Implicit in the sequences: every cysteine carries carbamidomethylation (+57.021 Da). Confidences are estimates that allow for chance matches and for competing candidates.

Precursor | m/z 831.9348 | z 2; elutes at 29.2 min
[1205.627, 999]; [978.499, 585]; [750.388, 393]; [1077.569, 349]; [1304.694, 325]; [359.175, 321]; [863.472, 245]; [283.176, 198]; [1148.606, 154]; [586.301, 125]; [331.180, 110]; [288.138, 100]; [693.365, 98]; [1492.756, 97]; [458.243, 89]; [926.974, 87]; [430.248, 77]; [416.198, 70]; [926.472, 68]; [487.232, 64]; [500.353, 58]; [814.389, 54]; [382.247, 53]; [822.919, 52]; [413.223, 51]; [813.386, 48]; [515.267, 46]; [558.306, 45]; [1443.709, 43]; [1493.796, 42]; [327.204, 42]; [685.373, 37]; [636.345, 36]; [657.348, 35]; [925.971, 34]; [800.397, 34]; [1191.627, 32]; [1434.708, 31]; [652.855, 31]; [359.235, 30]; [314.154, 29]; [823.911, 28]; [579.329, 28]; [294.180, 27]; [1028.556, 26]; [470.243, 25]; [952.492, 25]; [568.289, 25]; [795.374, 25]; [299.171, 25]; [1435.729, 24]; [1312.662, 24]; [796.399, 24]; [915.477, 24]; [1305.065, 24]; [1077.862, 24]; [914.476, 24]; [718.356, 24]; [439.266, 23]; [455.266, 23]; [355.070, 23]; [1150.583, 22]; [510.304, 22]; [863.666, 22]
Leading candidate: AVGMVGAVDLGGGGYLAR, 99%
Modified residues: none | Molecular formula: C72H119N21O22S | Mass error: -0.5 ppm | Bond coverage: 12 of 17 | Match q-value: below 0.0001 | Source protein: Adenosylmethionine-8-amino-7-oxononanoate aminotransferase (bioA, Q1DFH5) | Location: 373-390 | Species: Myxococcus xanthus | Precursor neutral mass: 1661.855 Da | Residues whose order the peaks leave open: A1-V2, G14-R18
Marked peaks: internal VGM 288.138, internal VGAV 327.204, a4 331.180, b4 359.175, a5 430.248, b5 458.243, b6 515.267, a7 558.306, b7-18 568.289, y5 579.329, b7 586.301, y6 636.345, y14^2+ 652.855, b8 685.373, y7 693.365, y8 750.388, b9 800.397, y9 863.472, b11-18 952.492, y10 978.499, y11 1077.569, y12 1148.606, y13 1205.627, y14 1304.694, y15 1435.729, y16 1492.756

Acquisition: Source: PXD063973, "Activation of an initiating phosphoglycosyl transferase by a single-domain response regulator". Sampled organism(s): Myxococcus xanthus DK 1622. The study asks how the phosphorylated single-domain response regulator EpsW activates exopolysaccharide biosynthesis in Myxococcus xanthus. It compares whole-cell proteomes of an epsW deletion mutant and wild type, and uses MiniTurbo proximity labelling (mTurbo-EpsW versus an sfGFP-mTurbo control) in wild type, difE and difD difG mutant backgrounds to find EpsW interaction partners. Sample details: strain: DK1622 background; material: cells. Proteins were digested with trypsin. Acquisition: HCD on Orbitrap Exploris 480.